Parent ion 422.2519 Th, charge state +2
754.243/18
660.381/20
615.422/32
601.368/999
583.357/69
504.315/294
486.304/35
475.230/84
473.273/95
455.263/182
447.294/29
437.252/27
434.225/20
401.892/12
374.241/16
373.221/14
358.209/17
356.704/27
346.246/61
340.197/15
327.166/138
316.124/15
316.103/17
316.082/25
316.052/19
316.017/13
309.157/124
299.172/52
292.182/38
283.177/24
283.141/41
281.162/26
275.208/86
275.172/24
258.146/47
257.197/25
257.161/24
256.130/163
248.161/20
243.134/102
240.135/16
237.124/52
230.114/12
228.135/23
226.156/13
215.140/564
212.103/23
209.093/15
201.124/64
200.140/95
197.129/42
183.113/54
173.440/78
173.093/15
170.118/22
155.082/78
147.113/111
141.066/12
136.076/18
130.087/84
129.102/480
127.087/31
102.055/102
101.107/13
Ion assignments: 147.113 [y1 +K], 275.208 [y2 +K], 346.246 [y3 +A], 447.294 [y4 +T], 504.315 [y5 +G], 601.368 [y6 +P], 243.134 [b2 +LE], 129.102 [y1-H2O], 130.087 [y1-NH3], 257.197 [y2-H2O], 486.304 [y5-H2O], 583.357 [y6-H2O], 292.182 [y6-H2O^2], 356.704 [y7-H2O^2], 340.197 [b7-H2O^2], 215.140 [a2], 127.087 [int(PG-CO)], 155.082 [int(PG)], 173.093 [int(TA)], 200.140 [int(AK)], 212.103 [int(GTA-H2O)], 230.114 [int(GTA)], 256.130 [int(PGT)], 327.166 [int(PGTA)], 358.209 [int(GTAK)], 455.263 [int(PGTAK)], 101.107 [imm K], 102.055 [imm E]
Candidate sequences:
#1 LEPGTAKK [99%]
Mods: none; Elemental formula: C37H66N10O12; Precursor error: +3.6 ppm; Explained intensity: 76%; Bonds covered: 6 of 7; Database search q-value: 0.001; From protein: C2 domain-containing protein 2 (C2CD2, Q9Y426); Order taken from the database: L1-E2

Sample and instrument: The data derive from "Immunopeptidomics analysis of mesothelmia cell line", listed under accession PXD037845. Sample: Homo sapiens. Measurement was carried out with no protease digestion. For these measurements the instrument was Orbitrap Fusion.